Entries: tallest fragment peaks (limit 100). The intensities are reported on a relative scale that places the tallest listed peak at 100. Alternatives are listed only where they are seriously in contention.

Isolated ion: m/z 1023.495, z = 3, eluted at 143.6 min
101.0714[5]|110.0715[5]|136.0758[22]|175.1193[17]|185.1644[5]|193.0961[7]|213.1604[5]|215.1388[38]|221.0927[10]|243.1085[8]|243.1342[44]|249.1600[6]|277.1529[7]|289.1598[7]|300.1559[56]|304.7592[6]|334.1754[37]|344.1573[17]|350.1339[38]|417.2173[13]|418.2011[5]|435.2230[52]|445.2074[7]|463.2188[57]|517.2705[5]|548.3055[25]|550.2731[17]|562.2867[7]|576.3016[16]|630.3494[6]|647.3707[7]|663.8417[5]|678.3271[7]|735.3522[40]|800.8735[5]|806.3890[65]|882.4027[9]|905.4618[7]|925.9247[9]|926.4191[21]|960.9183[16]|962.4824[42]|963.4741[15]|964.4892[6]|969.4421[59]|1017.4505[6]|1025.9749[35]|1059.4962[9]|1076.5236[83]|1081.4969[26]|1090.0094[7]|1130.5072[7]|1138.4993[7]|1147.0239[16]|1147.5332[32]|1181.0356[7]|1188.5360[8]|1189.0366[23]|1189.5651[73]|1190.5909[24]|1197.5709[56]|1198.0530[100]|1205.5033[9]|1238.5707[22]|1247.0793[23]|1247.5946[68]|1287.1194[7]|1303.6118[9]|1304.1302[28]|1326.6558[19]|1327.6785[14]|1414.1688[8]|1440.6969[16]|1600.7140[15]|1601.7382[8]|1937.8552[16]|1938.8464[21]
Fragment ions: 175.1193 = y1 +R; 289.1598 = y2 +N; 550.2731 = y4 +NF; 678.3271 = y5 +Q; 735.3522 = y6 +G; 806.3890 = y7 +A; 905.4618 = y8 +V; 962.4824 = y9 +G; 1076.5236 = y10 +N; 1326.6558 = y12 +HI; 663.8417 = y12++; 1440.6969 = y13 +N; 1600.7140 = y14 +C[+57.0215]; 800.8735 = y14++; 882.4027 = y15++ +Y; 925.9247 = y16++ +S; 1937.8552 = y17 +S; 969.4421 = y17++; 1025.9749 = y18++ +I; 1090.0094 = y19++ +Q; 1147.0239 = y20++ +N; 1197.5709 = y21++ +T; 1247.0793 = y22++ +V; 1303.6118 = y23++ +L; 243.1342 = b2 +LE; 300.1559 = b3 +G; 463.2188 = b4 +Y; 576.3016 = b5 +L; 1059.4962 = y10-NH3; 960.9183 = y17-NH3++; 1017.4505 = y18-NH3++; 1081.4969 = y19-NH3++; 1138.4993 = y20-NH3++; 1188.5360 = y21-H2O++; 1189.0366 = y21-NH3++; 1238.5707 = y22-NH3++; 445.2074 = b4-H2O; 215.1388 = a2; 435.2230 = a4; 548.3055 = a5; 185.1644 = int(LV-CO); 193.0961 = int(GY-CO); 213.1604 = int(LV); 221.0927 = int(GY); 243.1085 = int(NQ); 249.1600 = int(YL-CO); 277.1529 = int(YL); 334.1754 = int(GYL); 344.1573 = int(TNQ); 350.1339 = int(EGY); 101.0714 = immonium Q; 110.0715 = immonium H; 136.0758 = immonium Y; 1147.5332 = y20++ isotope; 1938.8464 = y17 isotope
Proposed sequence: LEGYLVTNQISSYC[+57.0215]NHINGVAGQNFNR
Confidence in the match: almost certain, 99%
PTMs: carbamidomethylation on C14
Calculated monoisotopic mass: 3067.4570 Da
Matched intensity: 73%
Bond coverage: 23 of 26
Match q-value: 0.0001

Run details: The enzyme used for digestion was trypsin. The instrument was Q Exactive.